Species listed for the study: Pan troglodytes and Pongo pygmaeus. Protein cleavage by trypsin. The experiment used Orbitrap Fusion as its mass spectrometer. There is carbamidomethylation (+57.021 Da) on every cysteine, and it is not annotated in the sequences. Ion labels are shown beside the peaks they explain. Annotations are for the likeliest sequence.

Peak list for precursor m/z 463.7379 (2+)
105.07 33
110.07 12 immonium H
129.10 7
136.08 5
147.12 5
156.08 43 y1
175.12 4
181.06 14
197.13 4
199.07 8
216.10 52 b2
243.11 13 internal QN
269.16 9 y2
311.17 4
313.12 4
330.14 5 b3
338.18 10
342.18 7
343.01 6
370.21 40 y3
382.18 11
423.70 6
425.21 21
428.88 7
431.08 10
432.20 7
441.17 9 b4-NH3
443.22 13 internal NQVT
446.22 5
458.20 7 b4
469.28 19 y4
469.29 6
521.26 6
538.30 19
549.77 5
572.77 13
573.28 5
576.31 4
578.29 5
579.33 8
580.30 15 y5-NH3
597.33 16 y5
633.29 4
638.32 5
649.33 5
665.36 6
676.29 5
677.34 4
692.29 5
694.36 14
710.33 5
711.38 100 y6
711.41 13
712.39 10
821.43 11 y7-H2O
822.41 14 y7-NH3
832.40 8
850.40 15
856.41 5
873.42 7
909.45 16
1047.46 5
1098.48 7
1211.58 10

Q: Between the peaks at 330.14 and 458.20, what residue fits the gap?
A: Subtraction gives 128.06, which matches the residue mass of glutamine (Q) (128.06).

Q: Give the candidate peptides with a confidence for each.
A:
1. SQNQVTIH: 0.99

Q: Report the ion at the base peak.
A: It is y6 at m/z 711.38: the last 6 residues (NQVTIH), charge 1+.

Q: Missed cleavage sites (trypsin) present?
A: The peptide contains none.

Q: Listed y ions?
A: y1, y2, y3, y4, y5 and y6.